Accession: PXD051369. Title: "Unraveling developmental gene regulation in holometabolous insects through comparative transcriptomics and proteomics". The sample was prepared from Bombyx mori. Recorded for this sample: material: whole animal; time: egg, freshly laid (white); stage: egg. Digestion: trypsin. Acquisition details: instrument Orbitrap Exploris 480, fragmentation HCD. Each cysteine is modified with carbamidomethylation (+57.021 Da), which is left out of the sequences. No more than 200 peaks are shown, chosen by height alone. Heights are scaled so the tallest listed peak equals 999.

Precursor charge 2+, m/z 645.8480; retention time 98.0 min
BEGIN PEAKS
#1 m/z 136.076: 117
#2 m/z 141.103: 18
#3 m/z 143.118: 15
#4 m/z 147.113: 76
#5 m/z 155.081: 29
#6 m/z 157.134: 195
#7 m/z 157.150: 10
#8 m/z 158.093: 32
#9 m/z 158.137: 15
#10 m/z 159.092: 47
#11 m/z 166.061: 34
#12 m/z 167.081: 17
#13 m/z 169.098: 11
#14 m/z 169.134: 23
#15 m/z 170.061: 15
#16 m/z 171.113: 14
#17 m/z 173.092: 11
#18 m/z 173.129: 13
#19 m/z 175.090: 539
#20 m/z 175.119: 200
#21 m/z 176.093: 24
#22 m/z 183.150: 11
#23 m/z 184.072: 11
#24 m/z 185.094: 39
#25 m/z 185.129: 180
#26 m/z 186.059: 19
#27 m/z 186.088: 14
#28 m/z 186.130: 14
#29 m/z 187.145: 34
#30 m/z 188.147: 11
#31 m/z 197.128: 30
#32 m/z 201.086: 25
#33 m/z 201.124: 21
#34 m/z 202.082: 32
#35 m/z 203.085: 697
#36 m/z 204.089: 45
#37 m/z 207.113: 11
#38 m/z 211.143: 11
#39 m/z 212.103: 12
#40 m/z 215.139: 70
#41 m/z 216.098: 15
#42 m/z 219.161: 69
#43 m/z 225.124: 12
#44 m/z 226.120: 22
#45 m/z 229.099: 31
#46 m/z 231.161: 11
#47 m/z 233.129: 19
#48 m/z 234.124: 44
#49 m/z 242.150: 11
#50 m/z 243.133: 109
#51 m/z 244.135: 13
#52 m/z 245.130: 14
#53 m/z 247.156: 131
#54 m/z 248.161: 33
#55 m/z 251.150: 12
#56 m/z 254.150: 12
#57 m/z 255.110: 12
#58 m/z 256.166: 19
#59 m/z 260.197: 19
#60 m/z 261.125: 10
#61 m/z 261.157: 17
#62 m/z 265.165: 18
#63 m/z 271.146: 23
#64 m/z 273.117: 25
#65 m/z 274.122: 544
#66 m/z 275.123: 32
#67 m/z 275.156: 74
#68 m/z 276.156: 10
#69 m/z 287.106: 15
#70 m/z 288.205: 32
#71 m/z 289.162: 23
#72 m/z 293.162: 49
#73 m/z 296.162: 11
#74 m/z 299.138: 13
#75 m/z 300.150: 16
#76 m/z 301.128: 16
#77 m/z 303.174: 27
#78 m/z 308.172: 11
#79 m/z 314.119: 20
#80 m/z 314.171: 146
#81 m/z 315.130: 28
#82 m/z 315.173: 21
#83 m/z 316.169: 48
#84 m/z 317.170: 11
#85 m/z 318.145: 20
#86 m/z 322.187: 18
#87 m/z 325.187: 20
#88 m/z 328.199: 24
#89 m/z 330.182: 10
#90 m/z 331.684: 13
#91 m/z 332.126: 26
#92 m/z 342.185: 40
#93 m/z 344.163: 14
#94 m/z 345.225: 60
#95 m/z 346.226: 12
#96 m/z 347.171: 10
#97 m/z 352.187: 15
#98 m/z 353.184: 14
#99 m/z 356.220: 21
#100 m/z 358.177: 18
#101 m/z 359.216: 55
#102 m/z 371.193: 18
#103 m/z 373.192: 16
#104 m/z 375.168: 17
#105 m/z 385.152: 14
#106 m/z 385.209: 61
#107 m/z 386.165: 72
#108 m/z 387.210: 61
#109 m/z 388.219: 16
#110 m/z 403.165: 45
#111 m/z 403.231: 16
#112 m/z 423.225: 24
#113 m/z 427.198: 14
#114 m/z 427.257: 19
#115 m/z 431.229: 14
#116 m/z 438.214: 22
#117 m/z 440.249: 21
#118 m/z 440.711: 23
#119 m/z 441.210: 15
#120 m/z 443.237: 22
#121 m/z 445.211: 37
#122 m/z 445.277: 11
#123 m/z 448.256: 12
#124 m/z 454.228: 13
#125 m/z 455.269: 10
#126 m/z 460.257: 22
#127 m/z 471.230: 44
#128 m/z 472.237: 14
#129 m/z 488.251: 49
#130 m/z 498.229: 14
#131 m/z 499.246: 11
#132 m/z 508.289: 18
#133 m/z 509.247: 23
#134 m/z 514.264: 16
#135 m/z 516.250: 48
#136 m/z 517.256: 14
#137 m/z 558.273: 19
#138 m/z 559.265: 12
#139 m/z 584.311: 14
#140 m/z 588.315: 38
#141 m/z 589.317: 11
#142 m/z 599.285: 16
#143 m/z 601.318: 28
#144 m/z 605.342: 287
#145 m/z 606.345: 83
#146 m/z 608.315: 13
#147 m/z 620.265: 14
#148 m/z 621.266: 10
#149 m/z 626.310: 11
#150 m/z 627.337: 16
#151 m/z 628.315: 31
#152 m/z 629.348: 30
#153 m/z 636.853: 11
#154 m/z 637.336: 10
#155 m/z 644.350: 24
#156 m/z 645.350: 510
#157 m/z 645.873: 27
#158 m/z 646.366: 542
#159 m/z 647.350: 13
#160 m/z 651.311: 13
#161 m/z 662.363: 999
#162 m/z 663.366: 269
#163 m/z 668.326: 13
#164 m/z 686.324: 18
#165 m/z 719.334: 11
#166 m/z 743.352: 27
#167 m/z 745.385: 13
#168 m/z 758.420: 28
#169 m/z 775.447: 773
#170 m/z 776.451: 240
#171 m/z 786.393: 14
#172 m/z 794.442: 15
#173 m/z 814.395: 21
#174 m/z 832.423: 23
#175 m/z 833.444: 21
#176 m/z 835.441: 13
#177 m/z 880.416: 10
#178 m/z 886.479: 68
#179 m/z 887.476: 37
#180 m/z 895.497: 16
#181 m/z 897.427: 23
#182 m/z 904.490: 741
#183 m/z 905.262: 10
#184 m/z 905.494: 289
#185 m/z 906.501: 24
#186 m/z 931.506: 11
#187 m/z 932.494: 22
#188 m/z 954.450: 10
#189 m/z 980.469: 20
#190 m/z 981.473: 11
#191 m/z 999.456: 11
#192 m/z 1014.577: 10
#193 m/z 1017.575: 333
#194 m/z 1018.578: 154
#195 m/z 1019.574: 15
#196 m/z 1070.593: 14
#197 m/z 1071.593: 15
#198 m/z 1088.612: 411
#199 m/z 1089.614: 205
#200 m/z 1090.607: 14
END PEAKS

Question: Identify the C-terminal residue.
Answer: R, that is, arginine.

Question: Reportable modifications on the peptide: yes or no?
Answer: Negative.

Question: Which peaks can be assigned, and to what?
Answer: 662.36 y6+, 775.45 y7+, 904.49 y8+, 203.09 b2+, 274.12 b3+, 175.09 a2+, 1088.61 y10+, 1017.58 y9+, 905.49 y8+ isotope, 605.34 y5+, 663.37 y6+ isotope, 776.45 y7+ isotope, 1089.61 y10+ isotope, 175.12 y1+, 157.13 internal-AL-CO, 185.13 internal-AL, 1018.58 y9+ isotope, 314.17 internal-ALE, 136.08 imm. Y, 243.13 internal-LE, 606.35 y5+ isotope, 215.14 internal-LE-CO, 886.48 y8-H2O+, 387.21 b4+, 345.23 y3+, 488.25 a5+, 516.25 b5+, 316.17 internal-MAL, 204.09 b2+ isotope, 588.32 y5-NH3+, 445.21 internal-MALE, 887.48 y8-H2O+ isotope, 158.09 y1-NH3+, 288.21 y2+, 275.12 b3+ isotope, 155.08 internal-GP, 758.42 y7-NH3+, 176.09 a2+ isotope, 328.20 y3-NH3+, 906.50 y8+ 2nd isotope, 315.17 internal-ALE isotope, 356.22 internal-LEL, 318.15 internal-GPY, 427.26 internal-ALEL, 233.13 internal-PY-CO, 508.29 y4+, 375.17 internal-GPYG, 158.14 internal-AL-CO isotope, 143.12 internal-LG-CO, 1071.59 y10-NH3+, 1019.57 y9+ 2nd isotope, 431.23 internal-LGPY, 517.26 b5+ isotope, 1070.59 y10-H2O+, 186.13 internal-AL isotope, 171.11 internal-LG, 244.14 internal-LE isotope, 331.68 y6++, 225.12 internal-LE-H2O, 346.23 y3+ isotope, 317.17 internal-MAL isotope, 296.16 internal-ALE-H2O, 589.32 y5-NH3+ isotope, 637.34 precursor-NH3++, 261.13 internal-PY

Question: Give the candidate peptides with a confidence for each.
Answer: AMALELGPYGIR (high)